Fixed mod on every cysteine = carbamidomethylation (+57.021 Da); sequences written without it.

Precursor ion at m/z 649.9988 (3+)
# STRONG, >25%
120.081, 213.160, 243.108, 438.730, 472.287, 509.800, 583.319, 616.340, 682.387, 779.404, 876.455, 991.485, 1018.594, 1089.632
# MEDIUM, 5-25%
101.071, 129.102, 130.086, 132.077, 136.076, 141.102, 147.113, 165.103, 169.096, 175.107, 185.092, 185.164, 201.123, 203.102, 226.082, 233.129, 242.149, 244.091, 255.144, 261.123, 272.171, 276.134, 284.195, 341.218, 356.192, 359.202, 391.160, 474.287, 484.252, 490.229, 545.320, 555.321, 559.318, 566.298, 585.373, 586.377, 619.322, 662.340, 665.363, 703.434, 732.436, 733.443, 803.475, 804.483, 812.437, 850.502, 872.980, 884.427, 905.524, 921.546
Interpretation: NQLQVVFQDPYGSLSPR, very high, 99%
Mods: none; Formula: C87H134N24O27; Precursor mass error: -5.4 ppm; Matched intensity: 60%; Bond coverage: 13 of 16; Residues whose order the peaks leave open: N1-Q2, F7-Q8, P16-R17
Peaks accounted for: y8+ (876.455), F immonium (120.081), y6+ (616.340), b2+ (243.108), y7+ (779.404), y4+ (472.287), b5+ (583.319), y9+ (991.485), b6+ (682.387), y8++ (438.730), b4+ (484.252), PY-CO internal (233.129), y2+ (272.171), FQD internal (391.160), Q immonium (101.071), b3+ (356.192), QD internal (244.091), FQ internal (276.134), Y immonium (136.076), b6-NH3+ (665.363), y3+ (359.202), y5+ (559.318), y2-NH3+ (255.144), b2-NH3+ (226.082), SL internal (201.123), b5-NH3+ (566.298), QL internal (242.149), SP internal (185.092), a5+ (555.321), PY internal (261.123), VFQD internal (490.229), LQV internal (341.218)

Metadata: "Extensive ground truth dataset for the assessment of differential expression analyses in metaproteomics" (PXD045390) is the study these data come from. Proteolytic enzyme: trypsin. How were the spectra acquired? On Orbitrap Exploris 480, using HCD.